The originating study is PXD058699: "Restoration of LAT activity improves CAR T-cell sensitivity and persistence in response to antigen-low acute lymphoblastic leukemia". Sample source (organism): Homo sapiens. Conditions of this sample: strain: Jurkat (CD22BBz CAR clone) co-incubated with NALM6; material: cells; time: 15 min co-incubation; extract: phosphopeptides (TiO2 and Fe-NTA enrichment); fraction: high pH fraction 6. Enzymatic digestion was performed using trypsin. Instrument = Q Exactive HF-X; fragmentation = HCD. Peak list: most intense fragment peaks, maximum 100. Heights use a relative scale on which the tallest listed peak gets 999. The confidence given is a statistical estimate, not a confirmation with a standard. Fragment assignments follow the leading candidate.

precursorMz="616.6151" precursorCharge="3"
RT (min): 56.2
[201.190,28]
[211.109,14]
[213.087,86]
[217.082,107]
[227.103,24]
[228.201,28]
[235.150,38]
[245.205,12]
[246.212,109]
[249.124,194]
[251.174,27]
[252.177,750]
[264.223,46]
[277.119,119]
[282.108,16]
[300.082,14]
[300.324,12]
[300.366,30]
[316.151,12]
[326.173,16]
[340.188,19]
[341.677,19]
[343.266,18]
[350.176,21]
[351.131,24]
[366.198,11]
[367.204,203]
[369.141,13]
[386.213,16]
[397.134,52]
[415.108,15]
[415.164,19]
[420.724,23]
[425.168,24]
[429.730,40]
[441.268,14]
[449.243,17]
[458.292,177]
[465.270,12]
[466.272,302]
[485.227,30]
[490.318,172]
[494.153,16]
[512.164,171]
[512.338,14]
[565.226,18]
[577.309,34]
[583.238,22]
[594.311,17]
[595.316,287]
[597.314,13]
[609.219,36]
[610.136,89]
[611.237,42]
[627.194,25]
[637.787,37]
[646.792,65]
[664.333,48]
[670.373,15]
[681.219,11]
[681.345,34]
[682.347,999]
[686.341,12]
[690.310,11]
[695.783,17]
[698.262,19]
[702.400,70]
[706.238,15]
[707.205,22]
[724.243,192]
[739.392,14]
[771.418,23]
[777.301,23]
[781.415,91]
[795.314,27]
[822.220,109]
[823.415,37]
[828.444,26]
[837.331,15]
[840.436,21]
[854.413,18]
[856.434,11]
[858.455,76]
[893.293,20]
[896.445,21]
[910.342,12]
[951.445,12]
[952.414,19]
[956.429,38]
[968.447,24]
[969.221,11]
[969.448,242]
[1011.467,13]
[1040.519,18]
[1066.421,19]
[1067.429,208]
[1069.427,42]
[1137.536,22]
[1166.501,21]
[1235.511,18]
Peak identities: 213.09 int PD, 217.08 int SE, 228.20 b_2-H2O, 235.15 y_2-NH3, 246.21 b_2, 252.18 y_2, 316.15 int VSE, 326.17 int IPD, 341.68 y_6++, 343.27 b_3, 350.18 y_3-NH3, 367.20 y_3, 425.17 int PDPD, 441.27 b_4-NH3, 449.24 y_4-NH3, 458.29 b_4, 466.27 y_4, 485.23 b_9-H3PO4++, 577.31 y_5-H2O, 595.32 y_5, 610.14 int PDS[+79.9663]DD, 646.79 y_12-H3PO4++, 664.33 y_6-H2O, 670.37 b_6, 682.35 y_6, 695.78 y_12++, 739.39 b_7-H3PO4, 781.42 y_7, 854.41 b_8-H3PO4, 896.45 y_8, 969.45 b_9-H3PO4, 1011.47 y_9, 1067.43 b_9, 1166.50 b_10, 1235.51 b_11-H2O
Putative peptide: K[+4.0251]IPDPDS[+79.9663]DDVSEVDAR[+6.0201]
Chance of being right: 99%
Theoretical neutral mass: 1846.8231 Da
Precursor error: +0.2 ppm
Bonds covered: 12 of 15
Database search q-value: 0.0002
Protein's organism: Homo sapiens
Neutral mass: 1846.823 Da